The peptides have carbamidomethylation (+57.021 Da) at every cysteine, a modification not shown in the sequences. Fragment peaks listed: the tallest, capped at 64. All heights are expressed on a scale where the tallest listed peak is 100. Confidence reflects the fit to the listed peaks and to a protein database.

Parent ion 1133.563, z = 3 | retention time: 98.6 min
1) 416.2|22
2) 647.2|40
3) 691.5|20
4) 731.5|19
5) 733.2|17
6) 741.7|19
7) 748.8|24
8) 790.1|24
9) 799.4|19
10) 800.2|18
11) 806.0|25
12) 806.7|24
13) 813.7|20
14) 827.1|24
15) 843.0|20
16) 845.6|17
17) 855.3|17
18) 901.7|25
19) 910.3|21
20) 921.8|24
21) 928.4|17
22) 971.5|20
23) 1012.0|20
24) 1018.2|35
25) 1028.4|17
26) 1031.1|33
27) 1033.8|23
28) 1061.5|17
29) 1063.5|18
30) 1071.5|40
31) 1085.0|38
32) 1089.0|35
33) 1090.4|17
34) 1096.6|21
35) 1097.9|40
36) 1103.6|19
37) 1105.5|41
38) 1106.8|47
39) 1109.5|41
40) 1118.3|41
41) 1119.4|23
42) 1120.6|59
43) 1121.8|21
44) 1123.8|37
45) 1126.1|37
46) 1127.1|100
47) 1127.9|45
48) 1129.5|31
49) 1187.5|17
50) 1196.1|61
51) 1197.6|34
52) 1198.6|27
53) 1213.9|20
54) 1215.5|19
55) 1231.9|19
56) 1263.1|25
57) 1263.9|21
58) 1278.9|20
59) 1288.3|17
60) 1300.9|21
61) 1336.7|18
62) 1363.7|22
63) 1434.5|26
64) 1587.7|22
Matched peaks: {"y(14)++": 806.0, "y(7)": 855.3, "y(20)++": 1127.1, "y(10)": 1197.6, "y(10) isotope": 1198.6, "b(23)-H2O++": 1263.1}
Possible identities:
  YALALYELAHDQGQVDDVAKNLDAFDALYR selected as M+1, 25%
  YALALYELAHDQGQVDDVAKN[Deamidated]LDAFDALYR, 15%
  YALALYELAHDQGQ[Deamidated]VDDVAKNLDAFDALYR, 5%
  YALALYELAHDQ[Deamidated]GQVDDVAKNLDAFDALYR, 5%
Observed mass: 3397.667 Da (M+1 peak)

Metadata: Origin (species): Methylorubrum extorquens PA1. Conditions of this sample: strain: PA1; material: bacterial cells; setting: in planta (Arabidopsis thaliana phyllosphere). Proteins were subjected to digestion with trypsin. Spectra were acquired by HCD fragmentation; the instrument was Orbitrap Fusion. Fragment tolerance: 0.5 m/z.